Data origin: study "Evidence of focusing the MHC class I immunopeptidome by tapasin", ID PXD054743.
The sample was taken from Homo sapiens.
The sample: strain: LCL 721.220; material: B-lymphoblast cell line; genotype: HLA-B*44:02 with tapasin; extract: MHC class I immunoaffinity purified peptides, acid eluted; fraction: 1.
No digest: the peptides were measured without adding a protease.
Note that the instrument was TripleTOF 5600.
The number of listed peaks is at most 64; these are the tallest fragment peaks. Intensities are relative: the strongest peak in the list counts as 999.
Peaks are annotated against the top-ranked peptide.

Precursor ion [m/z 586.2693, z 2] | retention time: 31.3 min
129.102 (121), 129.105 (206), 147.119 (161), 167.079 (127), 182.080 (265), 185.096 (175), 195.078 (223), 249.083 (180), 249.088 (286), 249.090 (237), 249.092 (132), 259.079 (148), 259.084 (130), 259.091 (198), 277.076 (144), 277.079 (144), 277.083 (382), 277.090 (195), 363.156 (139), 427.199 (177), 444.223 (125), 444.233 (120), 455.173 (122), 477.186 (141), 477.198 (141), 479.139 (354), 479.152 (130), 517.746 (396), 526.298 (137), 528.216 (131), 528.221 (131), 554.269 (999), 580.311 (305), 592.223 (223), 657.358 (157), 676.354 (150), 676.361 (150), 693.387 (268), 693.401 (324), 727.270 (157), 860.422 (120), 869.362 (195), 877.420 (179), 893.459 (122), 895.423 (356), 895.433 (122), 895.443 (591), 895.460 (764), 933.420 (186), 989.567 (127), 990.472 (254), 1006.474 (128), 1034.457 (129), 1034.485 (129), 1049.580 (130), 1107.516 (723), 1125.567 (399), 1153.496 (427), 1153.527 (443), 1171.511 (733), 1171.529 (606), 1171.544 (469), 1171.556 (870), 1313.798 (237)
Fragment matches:
- y1+, 182.08
- a2+, 249.09
- b2+, 277.08
- b4+, 479.14
- parent-CH4SO++, 554.27
- y5+, 580.31
- b5+, 592.22
- y6-NH3+, 676.36
- y6+, 693.39
- y8-H2O+, 877.42
- y8+, 895.46
- b8+, 933.42
- y9-H2O+, 1006.47
Suggested sequence: M[Oxidation]ESDIKVNGY
ID confidence: 99%
Monoisotopic mass: 1170.5227 Da
Precursor error: +1.2 ppm
Bonds covered: 5 of 9
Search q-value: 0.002
Protein match: Sortilin-related receptor (SORL1, Q92673)
Organism: Homo sapiens